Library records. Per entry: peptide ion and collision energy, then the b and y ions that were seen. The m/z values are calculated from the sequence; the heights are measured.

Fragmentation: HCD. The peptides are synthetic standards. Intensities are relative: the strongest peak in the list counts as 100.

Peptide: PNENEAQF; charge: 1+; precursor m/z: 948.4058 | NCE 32
212.103 71 b2
294.145 18 y2
341.146 97 b3
365.182 10 y3
455.188 58 b4
584.231 100 b5
655.268 56 b6
783.327 18 b7

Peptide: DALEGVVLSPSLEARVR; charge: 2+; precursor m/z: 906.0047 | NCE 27
175.119 14 y1
274.187 3 y2
300.155 6 b3
429.198 4 b4
486.219 8 b5
501.326 13 y4
507.788 3 y9²⁺
564.330 4 y10²⁺
585.288 11 b6
613.864 7 y11²⁺
663.399 3 y12²⁺
684.356 10 b7
691.909 40 y13²⁺
756.431 6 y14²⁺
797.440 3 b8
812.973 6 y15²⁺
848.491 100 y16²⁺
927.537 13 y8
1014.569 9 y9
1127.653 7 y10
1226.722 7 y11

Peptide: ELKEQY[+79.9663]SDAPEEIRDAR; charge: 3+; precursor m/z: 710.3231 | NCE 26
246.156 100 y2
315.688 5 y5²⁺
380.209 6 y6²⁺
493.257 6 y8²⁺
500.271 12 b4
528.775 97 y9²⁺
629.805 14 y11²⁺
751.320 18 y12²⁺
806.843 21 b13²⁺
815.349 7 y13²⁺
871.360 42 b6
879.870 38 y14²⁺
942.407 48 b15²⁺
943.918 13 y15²⁺
1073.419 14 b8

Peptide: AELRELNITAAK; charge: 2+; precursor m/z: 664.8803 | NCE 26
147.113 20 y1
201.087 3 b2
218.150 24 y2
289.187 15 y3
390.235 13 y4
413.725 1 b7²⁺
470.272 5 b4
503.319 2 y5
520.790 9 b9²⁺
556.309 9 b10²⁺
564.840 100 y10²⁺
591.828 3 b11²⁺
599.315 2 b5
617.362 3 y6
712.399 3 b6
730.446 2 y7
826.442 6 b7
859.488 2 y8
939.526 11 b8
1040.573 10 b9
1111.611 18 b10
1182.648 20 b11

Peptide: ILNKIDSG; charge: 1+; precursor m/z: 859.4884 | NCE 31
227.175 31 b2
341.218 46 b3
469.313 52 b4
519.277 32 y5
582.397 100 b5
633.320 31 y6
697.424 49 b6
784.456 21 b7

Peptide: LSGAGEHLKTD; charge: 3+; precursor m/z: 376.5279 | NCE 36
134.045 51 y1
201.123 22 b2
235.092 100 y2
258.145 6 b3
307.169 55 y5²⁺
363.187 100 y3
371.690 4 y6²⁺
400.201 31 y7²⁺
435.719 22 y8²⁺
464.230 14 y9²⁺
476.271 35 y4
507.746 2 y10²⁺
613.330 41 y5
652.305 18 b7
742.373 4 y6
799.394 24 y7
870.432 8 y8
927.453 6 y9

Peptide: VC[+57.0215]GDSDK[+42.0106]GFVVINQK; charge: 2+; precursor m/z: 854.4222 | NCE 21
147.113 13 y1
260.106 48 b2
275.171 14 y2
317.128 5 b3
389.214 100 y3
432.155 25 b4
502.298 86 y4
601.367 92 y5
634.214 20 b6
700.435 39 y6
724.873 27 y13²⁺
781.369 5 b14²⁺
804.319 34 b7
804.888 62 y14²⁺
847.504 16 y7
861.341 10 b8
904.525 76 y8
1008.409 33 b9
1074.631 30 y9
1107.478 55 b10
1189.658 14 y10
1206.546 60 b11
1276.690 28 y11
1319.630 50 b12
1391.717 14 y12
1433.673 5 b13
1448.738 70 y13

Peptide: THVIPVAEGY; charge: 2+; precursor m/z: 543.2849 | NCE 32
182.081 91 y1
239.103 75 y2
274.663 5 b5²⁺
324.197 2 b6²⁺
338.182 100 b3
359.716 6 b7²⁺
368.145 4 y3
439.182 3 y4
451.266 79 b4
538.251 1 y5
548.319 9 b5
635.304 11 y6
647.388 28 b6
718.425 26 b7
748.388 1 y7
847.467 12 b8
904.489 8 b9

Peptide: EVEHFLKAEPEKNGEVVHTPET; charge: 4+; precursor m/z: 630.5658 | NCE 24
120.066 46 y1
229.118 8 b2
346.161 77 y3
447.209 15 y4
479.572 8 y13³⁺
542.277 23 b9²⁺
691.685 31 b18³⁺
718.854 46 y13²⁺
719.372 100 b12²⁺
721.367 15 y19³⁺
725.367 54 b19³⁺
755.372 15 b6
764.382 38 y20³⁺
782.404 8 y7
783.376 8 y14²⁺
800.733 62 b21³⁺
818.894 15 y15²⁺

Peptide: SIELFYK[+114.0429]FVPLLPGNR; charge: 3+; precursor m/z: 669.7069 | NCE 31
175.119 6 y1
201.123 21 b2
222.122 5 y4²⁺
330.166 13 b3
346.183 2 y3
383.732 21 y7²⁺
433.266 1 y8²⁺
443.236 63 y4
556.320 18 y5
590.318 6 b5
627.870 1 y10²⁺
669.404 12 y6
709.401 2 y11²⁺
753.382 3 b6
766.457 100 y7
865.525 4 y8
995.520 3 b7
1012.594 5 y9
1142.588 6 b8
1241.656 4 b9
1451.793 1 b11

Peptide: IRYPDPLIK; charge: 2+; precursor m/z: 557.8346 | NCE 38
147.113 22 y1
260.197 16 y2
270.192 7 b2
323.171 8 b5²⁺
371.698 6 b6²⁺
373.281 3 y3
433.256 4 b3
470.334 13 y4
645.336 100 b5
742.388 14 b6
855.472 25 b7
968.556 2 b8

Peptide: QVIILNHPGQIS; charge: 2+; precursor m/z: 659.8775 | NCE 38
106.050 10 y1
110.071 41 Imm-H
219.134 13 y2
228.134 100 b2
341.218 41 b3
347.193 10 y3
404.214 3 y4
454.302 10 b4
501.267 96 y5
638.326 18 y6
752.369 15 y7
865.453 24 y8
972.562 3 b9
978.537 19 y9
1091.621 18 y10
1190.689 1 y11